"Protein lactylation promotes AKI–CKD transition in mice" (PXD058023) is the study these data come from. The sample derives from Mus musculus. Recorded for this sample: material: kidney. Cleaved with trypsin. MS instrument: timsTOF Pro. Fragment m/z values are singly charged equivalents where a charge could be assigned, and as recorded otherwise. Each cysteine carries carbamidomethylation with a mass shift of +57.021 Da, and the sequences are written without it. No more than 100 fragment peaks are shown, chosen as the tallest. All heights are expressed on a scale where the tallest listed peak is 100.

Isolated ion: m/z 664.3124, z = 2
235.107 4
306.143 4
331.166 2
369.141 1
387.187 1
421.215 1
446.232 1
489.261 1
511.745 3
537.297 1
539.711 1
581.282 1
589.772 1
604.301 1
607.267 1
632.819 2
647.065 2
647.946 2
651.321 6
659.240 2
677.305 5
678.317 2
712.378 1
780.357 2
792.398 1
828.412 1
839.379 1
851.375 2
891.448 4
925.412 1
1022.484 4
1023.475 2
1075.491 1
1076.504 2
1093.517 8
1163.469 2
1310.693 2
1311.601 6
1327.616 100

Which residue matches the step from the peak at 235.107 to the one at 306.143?
A difference of 71.036 is observed; it matches alanine (A), residue mass 71.037.

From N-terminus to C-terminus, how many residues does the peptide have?
Length: 11 residues.

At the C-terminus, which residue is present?
K, lysine.

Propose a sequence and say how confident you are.
YAAMK[+86.0368]EGSQEK - fairly high, 90%

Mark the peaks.
677.305  y6
891.448  y7
446.232  y7^2
1022.484  y8
511.745  y8^2
1093.517  y9
235.107  b2
306.143  b3
651.321  b5
780.357  b6
387.187  y3-NH3
1075.491  y9-H2O
1076.504  y9-NH3
1327.616  p